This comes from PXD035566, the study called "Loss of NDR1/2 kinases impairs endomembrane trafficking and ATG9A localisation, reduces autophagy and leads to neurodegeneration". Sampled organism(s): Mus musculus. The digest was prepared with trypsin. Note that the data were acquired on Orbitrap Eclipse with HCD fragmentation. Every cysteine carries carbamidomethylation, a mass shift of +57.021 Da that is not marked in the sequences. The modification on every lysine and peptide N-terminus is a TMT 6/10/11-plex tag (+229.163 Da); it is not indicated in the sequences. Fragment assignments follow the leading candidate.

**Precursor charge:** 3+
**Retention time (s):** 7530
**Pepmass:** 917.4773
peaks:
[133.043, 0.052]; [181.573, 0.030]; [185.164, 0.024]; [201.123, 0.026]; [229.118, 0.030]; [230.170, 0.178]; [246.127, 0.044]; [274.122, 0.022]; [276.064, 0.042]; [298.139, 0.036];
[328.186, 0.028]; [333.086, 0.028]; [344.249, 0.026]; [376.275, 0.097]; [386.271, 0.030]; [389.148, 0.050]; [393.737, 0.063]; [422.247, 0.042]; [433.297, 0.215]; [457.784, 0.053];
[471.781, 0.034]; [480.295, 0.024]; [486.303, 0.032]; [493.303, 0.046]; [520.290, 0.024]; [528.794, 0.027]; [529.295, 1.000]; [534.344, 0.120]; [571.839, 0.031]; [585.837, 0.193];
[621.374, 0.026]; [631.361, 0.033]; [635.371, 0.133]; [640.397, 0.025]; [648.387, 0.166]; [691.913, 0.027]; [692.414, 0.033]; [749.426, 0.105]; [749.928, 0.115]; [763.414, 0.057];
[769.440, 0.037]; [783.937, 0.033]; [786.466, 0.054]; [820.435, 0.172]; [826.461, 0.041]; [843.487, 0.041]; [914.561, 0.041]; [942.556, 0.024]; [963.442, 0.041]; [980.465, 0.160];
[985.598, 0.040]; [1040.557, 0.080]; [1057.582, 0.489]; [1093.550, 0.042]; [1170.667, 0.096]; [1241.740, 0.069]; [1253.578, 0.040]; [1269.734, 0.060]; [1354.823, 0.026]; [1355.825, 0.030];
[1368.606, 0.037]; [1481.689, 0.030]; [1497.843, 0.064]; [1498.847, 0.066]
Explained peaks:
133.043,Imm-C(cam)
201.123,int IS
229.118,int DI
230.170,whole tag
246.127,int CL-CO
274.122,int CL
276.064,int DC
328.186,int VDI
333.086,int CGD
376.275,y1
386.271,b1
389.148,int LDC
393.737,b5++
422.247,b6++
433.297,y2
471.781,b7++
520.290,b8-H2O++
529.295,b8++
534.344,y3
585.837,b9++
631.361,y4-NH3
635.371,b10++
640.397,b4-NH3
648.387,y4
691.913,b11++
692.414,b11++ M+1
749.426,b12++
749.928,b12++ M+1
763.414,y5
769.440,b5-NH3
786.466,b5
820.435,y6
826.461,b6-NH3
843.487,b6
914.561,a7
942.556,b7
963.442,y7-NH3
980.465,y7
1040.557,b8-NH3
1057.582,b8
1093.550,y8
1170.667,b9
1241.740,a10
1253.578,y9
1269.734,b10
1368.606,y10
1481.689,y11
1497.843,b12
1498.847,b12 M+1
Possible identities:
* RISAEGVDIVLDCLCGDNTGK [confident]
Molecular formula: C109[13C]8H198N30[15N]2O39S2; Explained intensity: 91%; Bonds covered: 17 of 20; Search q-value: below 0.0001; Measured neutral mass: 2749.410 Da